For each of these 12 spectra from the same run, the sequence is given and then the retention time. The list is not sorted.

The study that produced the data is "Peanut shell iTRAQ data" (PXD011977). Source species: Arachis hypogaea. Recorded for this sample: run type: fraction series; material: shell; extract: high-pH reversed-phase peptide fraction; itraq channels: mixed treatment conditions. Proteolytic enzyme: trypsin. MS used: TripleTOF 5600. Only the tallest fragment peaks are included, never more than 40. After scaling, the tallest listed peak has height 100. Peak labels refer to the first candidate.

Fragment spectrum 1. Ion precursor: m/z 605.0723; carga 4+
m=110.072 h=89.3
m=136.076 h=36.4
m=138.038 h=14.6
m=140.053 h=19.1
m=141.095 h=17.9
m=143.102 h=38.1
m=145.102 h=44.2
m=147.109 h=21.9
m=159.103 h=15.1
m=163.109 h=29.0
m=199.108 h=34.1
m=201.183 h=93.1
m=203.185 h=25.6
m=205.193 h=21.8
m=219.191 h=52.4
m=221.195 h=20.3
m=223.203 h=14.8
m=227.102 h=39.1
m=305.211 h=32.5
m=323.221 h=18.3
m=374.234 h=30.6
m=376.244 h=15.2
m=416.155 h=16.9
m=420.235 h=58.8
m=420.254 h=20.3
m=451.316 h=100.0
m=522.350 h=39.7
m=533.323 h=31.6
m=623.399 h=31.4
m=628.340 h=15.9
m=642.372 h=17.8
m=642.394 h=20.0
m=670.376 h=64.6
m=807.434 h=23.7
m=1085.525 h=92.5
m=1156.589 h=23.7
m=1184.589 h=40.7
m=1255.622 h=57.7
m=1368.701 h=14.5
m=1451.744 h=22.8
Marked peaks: 451.316 y(1) +K[iTRAQ8plex], 522.350 y(2) +A, 623.399 y(3) +T, 420.235 b(1) +[iTRAQ8plex]-D, 533.323 b(2) +L, 670.376 b(3) +H, 807.434 b(4) +H, 1085.525 b(6) +YD, 1184.589 b(7) +V, 1255.622 b(8) +A, 1368.701 b(9) +I, 1451.744 b(10)-18, 642.394 a(3), 1156.589 a(7), 199.108 TP internal, 227.102 PE internal, 416.155 HYD internal, 110.072 Imm-H, 136.076 Imm-Y, 305.211 intact tag
Possible identities:
* [iTRAQ8plex]-DLHHYDVAITPEVTAK[iTRAQ8plex]: 0.99
RT: 16.7 min

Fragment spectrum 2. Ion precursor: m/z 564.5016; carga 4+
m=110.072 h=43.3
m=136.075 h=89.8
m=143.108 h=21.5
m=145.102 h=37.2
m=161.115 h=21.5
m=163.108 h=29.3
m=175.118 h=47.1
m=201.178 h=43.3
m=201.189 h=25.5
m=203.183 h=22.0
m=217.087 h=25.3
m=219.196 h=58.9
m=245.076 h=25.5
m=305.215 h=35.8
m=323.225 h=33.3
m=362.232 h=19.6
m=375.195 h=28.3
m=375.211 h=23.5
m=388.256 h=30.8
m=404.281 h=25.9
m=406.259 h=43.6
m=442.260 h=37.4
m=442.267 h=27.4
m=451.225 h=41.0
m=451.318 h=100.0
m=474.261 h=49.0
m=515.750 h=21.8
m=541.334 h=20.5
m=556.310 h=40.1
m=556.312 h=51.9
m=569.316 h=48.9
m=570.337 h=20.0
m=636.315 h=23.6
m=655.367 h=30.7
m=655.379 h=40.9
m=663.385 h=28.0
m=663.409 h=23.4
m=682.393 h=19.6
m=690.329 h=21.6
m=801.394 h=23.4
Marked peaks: 175.118 y(1) +R, 375.195 y(3) +AE, 474.261 y(4) +V, 690.329 y(6) +SE, 442.267 b(1) +[iTRAQ8plex]-H, 556.312 b(2) +N, 655.379 b(3) +V, 451.225 b(5)(2+) +MD, 515.750 b(6)(2+) +E, 110.072 Imm-H, 136.075 Imm-Y, 305.215 intact tag
Possible identities:
* [iTRAQ8plex]-HNVMDEYDEQSEVAER: 0.99
RT: 12.2 min

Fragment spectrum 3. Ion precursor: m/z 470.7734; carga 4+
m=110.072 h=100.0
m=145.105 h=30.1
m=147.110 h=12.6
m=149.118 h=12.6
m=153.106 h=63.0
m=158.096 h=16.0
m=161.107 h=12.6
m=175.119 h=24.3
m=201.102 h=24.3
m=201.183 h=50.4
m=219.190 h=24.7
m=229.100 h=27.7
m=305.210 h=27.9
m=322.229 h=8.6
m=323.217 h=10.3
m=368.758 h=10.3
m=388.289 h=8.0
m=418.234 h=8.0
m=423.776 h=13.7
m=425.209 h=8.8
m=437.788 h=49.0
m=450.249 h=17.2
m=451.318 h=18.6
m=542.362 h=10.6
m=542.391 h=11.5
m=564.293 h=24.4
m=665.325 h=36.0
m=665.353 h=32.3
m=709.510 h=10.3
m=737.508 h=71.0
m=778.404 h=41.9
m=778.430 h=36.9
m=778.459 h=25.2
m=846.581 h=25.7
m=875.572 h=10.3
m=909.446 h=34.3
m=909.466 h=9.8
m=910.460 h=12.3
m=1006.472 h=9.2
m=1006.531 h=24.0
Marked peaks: 175.119 y(1) +R, 450.249 y(3) +QF, 564.293 y(4) +N, 665.325 y(5) +T, 778.430 y(6) +L, 909.466 y(7) +M, 1006.531 y(8) +P, 737.508 b(1) +[iTRAQ8plex]-K[iTRAQ8plex], 437.788 b(2)(2+) +H, 158.096 y(1)-17, 709.510 a(1), 846.581 a(2), 229.100 PM internal, 110.072 Imm-H, 305.210 intact tag
Possible identities:
* [iTRAQ8plex]-K[iTRAQ8plex]HPMLTNQFR: 0.99
RT: 8.5 min

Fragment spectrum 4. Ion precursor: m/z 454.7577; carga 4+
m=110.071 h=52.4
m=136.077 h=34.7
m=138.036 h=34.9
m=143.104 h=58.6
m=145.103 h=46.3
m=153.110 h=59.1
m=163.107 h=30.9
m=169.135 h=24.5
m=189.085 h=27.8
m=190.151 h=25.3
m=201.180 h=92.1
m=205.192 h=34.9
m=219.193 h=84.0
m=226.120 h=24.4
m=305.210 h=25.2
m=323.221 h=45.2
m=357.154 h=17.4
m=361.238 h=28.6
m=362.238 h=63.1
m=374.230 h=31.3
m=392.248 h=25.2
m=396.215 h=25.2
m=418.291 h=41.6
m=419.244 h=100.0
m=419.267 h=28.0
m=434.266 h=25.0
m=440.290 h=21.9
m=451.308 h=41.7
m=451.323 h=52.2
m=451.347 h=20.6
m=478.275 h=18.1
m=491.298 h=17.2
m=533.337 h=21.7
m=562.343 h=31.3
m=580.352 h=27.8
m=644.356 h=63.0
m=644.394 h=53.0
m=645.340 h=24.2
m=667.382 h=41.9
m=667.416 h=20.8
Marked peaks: 451.323 y(1) +K[iTRAQ8plex], 580.352 y(2) +E, 667.382 y(3) +S, 362.238 b(1) +[iTRAQ8plex]-G, 419.267 b(2) +G, 644.356 b(4) +PQ, 562.343 y(2)-18, 305.210 intact tag
Possible identities:
* [iTRAQ8plex]-GGPQFGSTISEK[iTRAQ8plex]: 0.99
RT: 12.9 min

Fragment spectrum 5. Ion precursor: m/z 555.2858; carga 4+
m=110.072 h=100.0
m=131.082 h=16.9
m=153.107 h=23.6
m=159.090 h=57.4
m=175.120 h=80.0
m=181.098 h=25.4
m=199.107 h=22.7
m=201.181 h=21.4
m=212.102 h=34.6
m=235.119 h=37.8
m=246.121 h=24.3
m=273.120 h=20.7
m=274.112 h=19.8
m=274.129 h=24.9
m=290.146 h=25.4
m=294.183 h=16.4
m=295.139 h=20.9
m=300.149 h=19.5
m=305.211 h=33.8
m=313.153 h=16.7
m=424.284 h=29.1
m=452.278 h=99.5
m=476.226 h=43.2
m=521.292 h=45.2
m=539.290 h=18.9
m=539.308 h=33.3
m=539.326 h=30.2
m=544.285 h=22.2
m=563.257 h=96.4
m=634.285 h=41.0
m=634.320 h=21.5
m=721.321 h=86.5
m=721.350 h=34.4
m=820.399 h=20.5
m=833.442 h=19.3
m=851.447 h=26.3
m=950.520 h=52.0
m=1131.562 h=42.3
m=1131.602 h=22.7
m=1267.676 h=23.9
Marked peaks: 175.120 y(1) +R, 290.146 y(2) +D, 476.226 y(3) +W, 563.257 y(4) +S, 634.285 y(5) +A, 721.321 y(6) +S, 820.399 y(7) +V, 1131.562 y(10) +PTI, 452.278 b(1) +[iTRAQ8plex]-F, 539.308 b(2) +S, 851.447 b(5) +PNT, 950.520 b(6) +V, 544.285 b(7)(2+) +H, 273.120 y(2)-17, 521.292 b(2)-18, 833.442 b(5)-18, 1267.676 b(9)-18, 634.320 b(9)-18(2+), 424.284 a(1), 181.098 PT-18 internal, 199.107 PT internal, 212.102 PN internal, 235.119 HP internal, 246.121 SW-28 internal, 274.112 SW internal, 295.139 PNT-18 internal, 313.153 PNT internal, 110.072 Imm-H, 159.090 Imm-W, 305.211 intact tag
Possible identities:
* [iTRAQ8plex]-FSPNTVHPTIVSASWDR: 0.99
RT: 25.5 min

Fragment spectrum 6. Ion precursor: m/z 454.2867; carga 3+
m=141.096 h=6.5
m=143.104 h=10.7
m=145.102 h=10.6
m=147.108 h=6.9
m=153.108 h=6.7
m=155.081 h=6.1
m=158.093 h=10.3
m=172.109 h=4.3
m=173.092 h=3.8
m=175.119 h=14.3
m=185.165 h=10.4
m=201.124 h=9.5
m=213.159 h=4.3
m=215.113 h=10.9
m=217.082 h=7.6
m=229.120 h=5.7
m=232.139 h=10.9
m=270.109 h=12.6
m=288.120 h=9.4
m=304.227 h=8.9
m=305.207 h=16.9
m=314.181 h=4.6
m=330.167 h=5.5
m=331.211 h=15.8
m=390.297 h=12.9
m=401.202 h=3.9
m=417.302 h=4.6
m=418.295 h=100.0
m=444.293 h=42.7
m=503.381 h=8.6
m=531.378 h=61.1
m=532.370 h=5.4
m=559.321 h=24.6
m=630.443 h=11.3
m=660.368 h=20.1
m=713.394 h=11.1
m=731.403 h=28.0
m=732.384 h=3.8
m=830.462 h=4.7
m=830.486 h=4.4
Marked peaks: 175.119 y(1) +R, 232.139 y(2) +G, 331.211 y(3) +V, 444.293 y(4) +L, 559.321 y(5) +D, 660.368 y(6) +T, 731.403 y(7) +A, 830.462 y(8) +V, 418.295 b(1) +[iTRAQ8plex]-I, 531.378 b(2) +L, 630.443 b(3) +V, 158.093 y(1)-17, 215.113 y(2)-17, 314.181 y(3)-17, 713.394 y(7)-18, 390.297 a(1), 503.381 a(2), 155.081 AT-18 internal, 173.092 AT internal, 185.165 LV-28 internal, 201.124 DL-28 internal, 213.159 LV internal, 217.082 TD internal, 229.120 DL internal, 270.109 ATD-18 internal, 288.120 ATD internal, 330.167 TDL internal, 401.202 ATDL internal, 305.207 intact tag
Possible identities:
* [iTRAQ8plex]-ILVATDLVGR: 0.99
RT: 36.5 min

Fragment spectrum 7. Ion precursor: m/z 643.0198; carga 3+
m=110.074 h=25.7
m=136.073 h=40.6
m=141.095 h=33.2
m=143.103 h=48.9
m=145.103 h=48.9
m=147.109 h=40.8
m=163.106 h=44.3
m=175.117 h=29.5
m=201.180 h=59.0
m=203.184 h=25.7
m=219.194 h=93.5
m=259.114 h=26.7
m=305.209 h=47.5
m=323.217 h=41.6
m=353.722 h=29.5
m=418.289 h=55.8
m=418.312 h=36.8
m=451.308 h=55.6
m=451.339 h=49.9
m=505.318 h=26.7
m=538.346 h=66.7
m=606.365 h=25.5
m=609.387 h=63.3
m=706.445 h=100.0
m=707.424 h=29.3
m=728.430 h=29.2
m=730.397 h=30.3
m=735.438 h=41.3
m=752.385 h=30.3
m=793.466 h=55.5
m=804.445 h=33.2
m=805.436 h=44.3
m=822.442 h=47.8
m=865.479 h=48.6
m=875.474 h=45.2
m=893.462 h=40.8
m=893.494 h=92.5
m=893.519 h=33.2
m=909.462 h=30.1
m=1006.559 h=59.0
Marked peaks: 451.308 y(1) +K[iTRAQ8plex], 538.346 y(2) +S, 609.387 y(3) +A, 305.209 y(3)(2+), 706.445 y(4) +P, 353.722 y(4)(2+), 793.466 y(5) +S, 418.289 b(1) +[iTRAQ8plex]-L, 505.318 b(2) +S, 606.365 b(3) +T, 735.438 b(4) +E, 822.442 b(5) +S, 893.494 b(6) +A, 1006.559 b(7) +I, 804.445 b(5)-18, 875.474 b(6)-18, 707.424 a(4), 865.479 a(6)
Possible identities:
* [iTRAQ8plex]-LSTESAIQSPASK[iTRAQ8plex]: 0.99
RT: 13.1 min

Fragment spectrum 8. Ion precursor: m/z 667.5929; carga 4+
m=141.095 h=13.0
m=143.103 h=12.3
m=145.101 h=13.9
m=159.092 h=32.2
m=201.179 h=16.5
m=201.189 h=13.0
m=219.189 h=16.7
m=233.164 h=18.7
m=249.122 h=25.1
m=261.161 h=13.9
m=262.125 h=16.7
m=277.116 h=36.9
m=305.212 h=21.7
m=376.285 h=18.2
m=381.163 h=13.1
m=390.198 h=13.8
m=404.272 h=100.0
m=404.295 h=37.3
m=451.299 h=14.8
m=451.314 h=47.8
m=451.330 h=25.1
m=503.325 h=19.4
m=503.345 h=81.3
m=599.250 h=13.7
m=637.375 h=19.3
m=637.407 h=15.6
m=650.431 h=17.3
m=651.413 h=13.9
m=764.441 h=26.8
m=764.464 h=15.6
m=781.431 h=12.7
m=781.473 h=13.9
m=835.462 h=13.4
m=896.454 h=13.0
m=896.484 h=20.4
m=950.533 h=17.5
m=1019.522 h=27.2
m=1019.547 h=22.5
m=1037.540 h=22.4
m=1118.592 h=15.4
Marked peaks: 451.314 y(1) +K[iTRAQ8plex], 637.407 y(2) +W, 781.431 y(4) +GS, 896.484 y(5) +D, 404.272 b(1) +[iTRAQ8plex]-V, 503.345 b(2) +V, 650.431 b(3) +F, 764.464 b(4) +N, 950.533 b(6) +AD, 1037.540 b(7) +S, 764.441 y(4)-17, 1019.547 b(7)-18, 1118.592 b(8)-18, 376.285 a(1), 233.164 LF-28 internal, 249.122 FE-28 internal, 261.161 LF internal, 277.116 FE internal, 390.198 LFE internal, 159.092 Imm-W, 305.212 intact tag
Possible identities:
* [iTRAQ8plex]-VVFNADSVLFEFVDGSWK[iTRAQ8plex]: 0.99
RT: 60.8 min

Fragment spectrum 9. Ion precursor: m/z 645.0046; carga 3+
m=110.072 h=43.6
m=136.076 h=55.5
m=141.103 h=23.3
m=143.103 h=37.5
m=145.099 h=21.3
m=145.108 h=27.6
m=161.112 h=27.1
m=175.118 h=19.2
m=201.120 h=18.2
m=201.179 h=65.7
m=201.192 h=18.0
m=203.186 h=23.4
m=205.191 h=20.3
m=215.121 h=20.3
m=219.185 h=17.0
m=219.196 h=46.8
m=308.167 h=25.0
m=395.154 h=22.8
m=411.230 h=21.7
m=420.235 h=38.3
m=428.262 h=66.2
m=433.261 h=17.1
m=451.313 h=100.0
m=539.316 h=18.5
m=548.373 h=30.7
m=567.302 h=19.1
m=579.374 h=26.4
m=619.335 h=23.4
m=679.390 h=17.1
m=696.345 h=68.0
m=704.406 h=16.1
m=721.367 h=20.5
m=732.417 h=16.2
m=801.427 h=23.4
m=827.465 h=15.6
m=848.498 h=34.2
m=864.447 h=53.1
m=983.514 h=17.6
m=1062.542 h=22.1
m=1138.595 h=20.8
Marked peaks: 451.313 y(1) +K[iTRAQ8plex], 579.374 y(2) +Q, 827.465 y(4) +TF, 420.235 b(1) +[iTRAQ8plex]-D, 567.302 b(2) +F, 696.345 b(3) +E, 864.447 b(5) +PA, 539.316 a(2)
Possible identities:
* [iTRAQ8plex]-DFEPAIETFQK[iTRAQ8plex]: 0.99
RT: 28.6 min

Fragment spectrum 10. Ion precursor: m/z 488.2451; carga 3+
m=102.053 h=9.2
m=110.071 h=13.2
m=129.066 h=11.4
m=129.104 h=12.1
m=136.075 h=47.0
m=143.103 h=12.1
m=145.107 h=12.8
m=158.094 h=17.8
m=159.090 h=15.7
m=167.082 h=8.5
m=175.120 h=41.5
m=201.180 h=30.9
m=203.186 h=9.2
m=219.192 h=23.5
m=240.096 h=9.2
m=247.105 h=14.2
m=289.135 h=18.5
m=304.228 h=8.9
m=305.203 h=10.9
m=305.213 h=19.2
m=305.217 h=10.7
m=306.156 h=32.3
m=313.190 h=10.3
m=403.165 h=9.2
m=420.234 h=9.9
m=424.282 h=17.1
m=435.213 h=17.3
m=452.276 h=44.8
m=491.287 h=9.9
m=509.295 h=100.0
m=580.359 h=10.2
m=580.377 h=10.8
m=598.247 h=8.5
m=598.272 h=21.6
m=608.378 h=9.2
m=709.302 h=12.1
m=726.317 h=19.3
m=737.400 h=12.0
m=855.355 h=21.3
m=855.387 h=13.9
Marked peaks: 175.120 y(1) +R, 306.156 y(2) +M, 435.213 y(3) +E, 598.272 y(4) +Y, 855.355 y(6) +QE, 452.276 b(1) +[iTRAQ8plex]-F, 608.378 b(2) +R, 158.094 y(1)-17, 289.135 y(2)-17, 709.302 y(5)-18, 424.282 a(1), 580.377 a(2), 102.053 Imm-E, 136.075 Imm-Y, 305.213 intact tag
Possible identities:
* [iTRAQ8plex]-FRQEYEMR: 0.99
RT: 20.9 min

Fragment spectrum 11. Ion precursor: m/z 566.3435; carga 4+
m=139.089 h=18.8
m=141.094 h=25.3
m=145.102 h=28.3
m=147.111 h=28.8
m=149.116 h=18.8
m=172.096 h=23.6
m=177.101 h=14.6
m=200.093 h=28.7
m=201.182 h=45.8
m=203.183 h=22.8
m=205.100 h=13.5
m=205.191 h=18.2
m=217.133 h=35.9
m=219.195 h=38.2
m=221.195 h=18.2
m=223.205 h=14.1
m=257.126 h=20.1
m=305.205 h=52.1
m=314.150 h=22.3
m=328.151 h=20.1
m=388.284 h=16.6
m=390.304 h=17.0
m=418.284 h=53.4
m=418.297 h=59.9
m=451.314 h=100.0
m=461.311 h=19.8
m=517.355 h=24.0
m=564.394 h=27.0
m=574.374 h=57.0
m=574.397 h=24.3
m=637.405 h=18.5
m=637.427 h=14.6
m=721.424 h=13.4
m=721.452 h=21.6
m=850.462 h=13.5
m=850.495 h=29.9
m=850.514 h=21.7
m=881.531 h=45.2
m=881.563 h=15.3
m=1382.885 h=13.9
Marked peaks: 451.314 y(1) +K[iTRAQ8plex], 637.427 y(3) +SV, 881.531 y(5) +PF, 418.297 b(1) +[iTRAQ8plex]-I, 517.355 b(2) +V, 574.397 b(3) +G, 721.452 b(4) +F, 850.495 b(5) +E, 390.304 a(1)
Possible identities:
* [iTRAQ8plex]-IVGFEVK[iTRAQ8plex]PFSVK[iTRAQ8plex]: 0.99
RT: 32.7 min

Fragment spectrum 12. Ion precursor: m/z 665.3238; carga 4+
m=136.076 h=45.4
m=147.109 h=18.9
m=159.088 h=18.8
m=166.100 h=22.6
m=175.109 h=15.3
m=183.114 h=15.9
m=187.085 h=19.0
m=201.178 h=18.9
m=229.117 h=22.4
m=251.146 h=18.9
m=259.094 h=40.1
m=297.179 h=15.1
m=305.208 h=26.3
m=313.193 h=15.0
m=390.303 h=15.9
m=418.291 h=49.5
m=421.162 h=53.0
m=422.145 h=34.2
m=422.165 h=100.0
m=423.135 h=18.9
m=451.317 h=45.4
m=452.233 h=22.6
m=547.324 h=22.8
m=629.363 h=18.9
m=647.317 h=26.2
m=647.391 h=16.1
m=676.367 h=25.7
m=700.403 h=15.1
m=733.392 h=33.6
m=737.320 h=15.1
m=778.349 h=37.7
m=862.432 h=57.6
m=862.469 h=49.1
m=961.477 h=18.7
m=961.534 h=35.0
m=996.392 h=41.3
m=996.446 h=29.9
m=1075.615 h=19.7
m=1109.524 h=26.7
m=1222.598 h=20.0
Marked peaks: 452.233 y(3) +NYR, 778.349 y(6) +NPD, 996.446 y(8) +SM, 1109.524 y(9) +L, 1222.598 y(10) +L, 647.317 y(11)(2+) +A, 418.291 b(1) +[iTRAQ8plex]-L, 547.324 b(2) +E, 676.367 b(3) +E, 733.392 b(4) +G, 862.432 b(5) +E, 961.534 b(6) +V, 390.303 a(1), 136.076 Imm-Y, 305.208 intact tag
Possible identities:
* [iTRAQ8plex]-LEEGEVLYQALLSMNPDNYR: 0.99
RT: 60.7 min